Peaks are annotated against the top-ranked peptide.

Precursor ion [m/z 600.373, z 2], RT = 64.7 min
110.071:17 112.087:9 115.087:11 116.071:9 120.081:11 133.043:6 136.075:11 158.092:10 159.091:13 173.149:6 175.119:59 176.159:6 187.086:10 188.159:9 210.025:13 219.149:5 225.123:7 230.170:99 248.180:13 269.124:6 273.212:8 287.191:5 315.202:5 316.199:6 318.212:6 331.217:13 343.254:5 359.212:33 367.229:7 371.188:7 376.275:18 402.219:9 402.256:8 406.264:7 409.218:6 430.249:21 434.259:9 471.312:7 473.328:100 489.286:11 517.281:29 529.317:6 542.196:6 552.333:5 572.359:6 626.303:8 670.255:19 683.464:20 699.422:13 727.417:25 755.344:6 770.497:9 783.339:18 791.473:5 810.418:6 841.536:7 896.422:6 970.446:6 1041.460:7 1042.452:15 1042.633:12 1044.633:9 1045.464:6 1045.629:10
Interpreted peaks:
| m/z | ion |
|---|---|
| 376.275 | y1 |
| 473.328 | y2 |
| 683.464 | y4 |
| 770.497 | y5 |
| 841.536 | y6 |
| 359.212 | b1 |
| 430.249 | b2 |
| 517.281 | b3 |
| 727.417 | b5 |
| 331.217 | a1 |
| 402.256 | a2 |
| 489.286 | a3 |
| 699.422 | a5 |
| 230.170 | whole tag |
Hits:
* (tmt)-EASPLPK(tmt): 98%
Modifications: a TMT 6/10/11-plex tag on the N-terminus and a TMT 6/10/11-plex tag on K7; Formula: C49[13C]8H96N10[15N]2O15; Matched intensity: 46%; Bond coverage: 5 of 6; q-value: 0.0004

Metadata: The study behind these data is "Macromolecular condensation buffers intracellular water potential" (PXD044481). organism=Mus musculus. Conditions of this sample: material: primary lung fibroblasts; tmt channels: control, hypoosmotic, hyperosmotic, low temperature, high temperature (duplicates) mixed in one run. The proteins had been digested by trypsin. MS2 spectra: HCD, acquired on Q Exactive.